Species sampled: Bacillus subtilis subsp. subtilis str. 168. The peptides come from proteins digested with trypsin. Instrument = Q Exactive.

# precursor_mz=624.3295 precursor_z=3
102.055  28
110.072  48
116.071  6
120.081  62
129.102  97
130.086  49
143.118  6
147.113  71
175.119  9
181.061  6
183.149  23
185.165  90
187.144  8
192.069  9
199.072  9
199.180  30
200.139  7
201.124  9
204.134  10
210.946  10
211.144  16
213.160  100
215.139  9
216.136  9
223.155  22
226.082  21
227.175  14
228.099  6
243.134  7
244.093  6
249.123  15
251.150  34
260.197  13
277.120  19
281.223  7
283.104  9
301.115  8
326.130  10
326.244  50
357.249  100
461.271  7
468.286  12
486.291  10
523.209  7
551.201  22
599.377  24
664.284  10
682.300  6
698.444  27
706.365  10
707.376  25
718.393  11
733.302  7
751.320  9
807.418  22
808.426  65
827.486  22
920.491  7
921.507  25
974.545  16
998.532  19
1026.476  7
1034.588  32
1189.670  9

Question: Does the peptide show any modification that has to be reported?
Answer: No, there is none to report.

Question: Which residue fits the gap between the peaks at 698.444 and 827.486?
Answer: The observed gap, 129.042, agrees with the residue mass of glutamate (E), 129.043.

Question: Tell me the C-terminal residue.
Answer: Lysine, written K.

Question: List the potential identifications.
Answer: {"ENGMHISKFEVLEPLK": "99%"}

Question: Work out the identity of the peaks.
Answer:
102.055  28 a1+
110.072  48 H immonium
116.071  6 unknown
120.081  62 F immonium
129.102  97 y1-H2O+
130.086  49 y1-NH3+
143.118  6 unknown
147.113  71 y1+
175.119  9 unknown
181.061  6 unknown
183.149  23 internal PL-CO
185.165  90 internal VL-CO
187.144  8 unknown
192.069  9 unknown
199.072  9 unknown
199.180  30 unknown
200.139  7 unknown
201.124  9 internal IS
204.134  10 unknown
210.946  10 unknown
211.144  16 internal PL
213.160  100 internal VL
215.139  9 internal LE-CO
216.136  9 internal SK
223.155  22 internal HI-CO
226.082  21 b2-H2O+
227.175  14 unknown
228.099  6 unknown
243.134  7 internal LE
244.093  6 b2+
249.123  15 internal FE-CO
251.150  34 internal HI
260.197  13 y2+
277.120  19 internal FE
281.223  7 unknown
283.104  9 b3-H2O+
301.115  8 b3+
326.130  10 internal GMH
326.244  50 unknown
357.249  100 y3+
461.271  7 unknown
468.286  12 y4-H2O+
486.291  10 y4+
523.209  7 unknown
551.201  22 b5-H2O+
599.377  24 y5+
664.284  10 b6-H2O+
682.300  6 b6+
698.444  27 y6+
706.365  10 unknown
707.376  25 unknown
718.393  11 unknown
733.302  7 unknown
751.320  9 b7-H2O+
807.418  22 unknown
808.426  65 unknown
827.486  22 y7+
920.491  7 unknown
921.507  25 unknown
974.545  16 unknown
998.532  19 unknown
1026.476  7 b9-H2O+
1034.588  32 unknown
1189.670  9 y10+

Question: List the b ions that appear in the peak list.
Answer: b2, b3 and b6.

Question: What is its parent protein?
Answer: Agmatinase (speB, P70999), residues 185 to 200.

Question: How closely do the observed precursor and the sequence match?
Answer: Taking 624.3292 as the calculated m/z, the error equals +0.4 ppm.